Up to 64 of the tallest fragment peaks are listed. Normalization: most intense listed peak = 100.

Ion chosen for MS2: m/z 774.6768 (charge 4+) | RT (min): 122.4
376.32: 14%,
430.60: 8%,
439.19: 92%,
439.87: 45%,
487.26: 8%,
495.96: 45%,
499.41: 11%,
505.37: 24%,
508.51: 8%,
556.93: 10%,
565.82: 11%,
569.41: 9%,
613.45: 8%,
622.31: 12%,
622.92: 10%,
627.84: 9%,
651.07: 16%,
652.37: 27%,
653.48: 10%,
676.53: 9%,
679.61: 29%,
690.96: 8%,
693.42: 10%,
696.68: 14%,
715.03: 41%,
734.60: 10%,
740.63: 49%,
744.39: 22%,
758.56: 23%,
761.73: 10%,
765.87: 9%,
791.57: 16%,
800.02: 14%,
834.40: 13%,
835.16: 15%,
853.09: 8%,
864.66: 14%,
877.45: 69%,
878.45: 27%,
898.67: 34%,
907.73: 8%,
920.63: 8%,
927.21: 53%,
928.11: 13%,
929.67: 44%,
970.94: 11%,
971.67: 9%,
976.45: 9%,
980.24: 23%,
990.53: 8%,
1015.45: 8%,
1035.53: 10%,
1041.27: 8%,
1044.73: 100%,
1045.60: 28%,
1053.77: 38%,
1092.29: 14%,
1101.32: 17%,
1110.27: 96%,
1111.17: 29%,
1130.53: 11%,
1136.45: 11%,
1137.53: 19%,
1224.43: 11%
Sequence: (+229.16)-GQETVGTLDLGGASTQITFLPQFEK(+229.16)
Confidence: 99%
Chemical formula: C133[13C]8H225N31[15N]2O44
Intensity explained: 71%
Bond coverage: 17 of 24
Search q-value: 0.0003
Protein match: Ectonucleoside triphosphate diphosphohydrolase 5 (Entpd5, Q9WUZ9)
Peak annotations:
mz,ion
376.32,y1
505.37,y2
652.37,y3
877.45,y5
439.19,y5++
990.53,y6
495.96,y6++
1137.53,y7
569.41,y7++
676.53,y9++
740.63,y10++
834.40,y12++
898.67,y14++
927.21,y15++
1041.27,y17++
744.39,b5
1015.45,b8
508.51,b8++
1130.53,b9
679.61,b12++
715.03,b13++
758.56,b14++
929.67,b17++
980.24,b18++
1053.77,b19++
1110.27,b20++
487.26,y2-H2O
800.02,b15-H2O++
920.63,b17-H2O++
970.94,b18-H2O++
1044.73,b19-H2O++
653.48,y3 isotope
878.45,y5 isotope

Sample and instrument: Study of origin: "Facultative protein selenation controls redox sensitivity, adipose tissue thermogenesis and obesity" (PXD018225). Sample source (organism): Mus musculus. Proteolysis was carried out with trypsin. Tandem mass spectra were obtained on LTQ Orbitrap Velos by means of CID fragmentation. Low-resolution MS/MS; allow 0.5 m/z on fragment masses.